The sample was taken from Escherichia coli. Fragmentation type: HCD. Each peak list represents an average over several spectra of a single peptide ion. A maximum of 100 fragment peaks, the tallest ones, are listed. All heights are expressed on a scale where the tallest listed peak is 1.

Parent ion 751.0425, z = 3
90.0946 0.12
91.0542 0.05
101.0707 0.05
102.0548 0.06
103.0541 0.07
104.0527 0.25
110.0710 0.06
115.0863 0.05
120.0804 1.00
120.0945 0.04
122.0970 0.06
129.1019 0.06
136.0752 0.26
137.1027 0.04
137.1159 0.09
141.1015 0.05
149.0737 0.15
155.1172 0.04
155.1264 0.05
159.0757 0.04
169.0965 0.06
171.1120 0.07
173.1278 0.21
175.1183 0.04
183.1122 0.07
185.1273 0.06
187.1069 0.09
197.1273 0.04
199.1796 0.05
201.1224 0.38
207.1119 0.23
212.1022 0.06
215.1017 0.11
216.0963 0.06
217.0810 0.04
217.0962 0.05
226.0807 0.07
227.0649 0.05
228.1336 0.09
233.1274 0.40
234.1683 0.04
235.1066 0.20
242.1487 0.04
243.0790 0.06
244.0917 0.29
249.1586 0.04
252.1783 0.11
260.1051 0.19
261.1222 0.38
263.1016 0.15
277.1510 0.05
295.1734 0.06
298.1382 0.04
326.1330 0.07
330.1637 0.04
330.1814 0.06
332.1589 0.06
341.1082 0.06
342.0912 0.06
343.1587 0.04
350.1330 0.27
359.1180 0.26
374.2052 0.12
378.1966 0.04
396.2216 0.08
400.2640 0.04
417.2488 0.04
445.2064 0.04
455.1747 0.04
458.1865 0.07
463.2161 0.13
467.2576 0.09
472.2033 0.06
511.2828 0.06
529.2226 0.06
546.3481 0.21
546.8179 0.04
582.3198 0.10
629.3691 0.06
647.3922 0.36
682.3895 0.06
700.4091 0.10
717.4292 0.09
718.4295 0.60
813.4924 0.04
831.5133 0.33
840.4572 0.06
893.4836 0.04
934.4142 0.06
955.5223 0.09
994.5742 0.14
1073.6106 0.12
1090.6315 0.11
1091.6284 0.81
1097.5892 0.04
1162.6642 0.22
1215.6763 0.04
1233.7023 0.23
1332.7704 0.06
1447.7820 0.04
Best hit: LSFDIN[Deamidated]EDVAAPYIATGAR[Deamidated]PK[Deamidated]
Estimated probability: 60%
Other contenders: something unlisted (40%)
Assignments: [(102.0548, "imm E"), (120.0804, "imm F"), (136.0752, "imm Y"), (173.1278, "a2"), (183.1122, "b2-H2O"), (201.1224, "b2"), (330.1814, "b3-H2O"), (445.2064, "b4-H2O"), (463.2161, "b4")]